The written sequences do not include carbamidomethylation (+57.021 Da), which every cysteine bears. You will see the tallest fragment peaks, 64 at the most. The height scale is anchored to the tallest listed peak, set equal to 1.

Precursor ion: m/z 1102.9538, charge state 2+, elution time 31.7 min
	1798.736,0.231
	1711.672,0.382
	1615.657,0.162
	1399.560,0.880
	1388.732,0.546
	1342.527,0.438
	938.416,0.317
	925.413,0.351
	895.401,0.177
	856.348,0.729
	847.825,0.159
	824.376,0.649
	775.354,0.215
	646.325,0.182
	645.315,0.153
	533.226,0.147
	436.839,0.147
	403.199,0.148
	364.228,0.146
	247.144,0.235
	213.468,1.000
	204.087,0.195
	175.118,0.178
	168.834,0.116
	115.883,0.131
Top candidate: VFCSPSQGPCCTPQCTYR 90%
Mods: only the fixed ones; Chemical formula: C90H137N27O30S4; Error: +1.0 ppm; From protein: Disintegrin and metalloproteinase domain-containing protein 10 (adam10a, A0A1D5NT24); Position in protein: 514-531; Species: Danio rerio; Observed mass: 2203.893 Da; Stretches of unproven order: V1-F2, P5-Q7, P9-C11, P13-Y17
Peak labels:
- 175.12: y1
- 247.14: b2
- 824.38: y6
- 847.83: y14-17^2+
- 856.35: y14^2+
- 925.41: y7
- 1342.53: y10
- 1399.56: y11
- 1711.67: y14
- 1798.74: y15

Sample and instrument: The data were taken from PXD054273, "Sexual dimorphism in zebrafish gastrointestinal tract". Taxon: Danio rerio. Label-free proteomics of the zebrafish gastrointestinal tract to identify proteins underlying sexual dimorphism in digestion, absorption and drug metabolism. Recorded for this sample: material: gastrointestinal tract. Proteolysis was carried out with trypsin. Acquisition details: instrument Q Exactive HF, fragmentation HCD.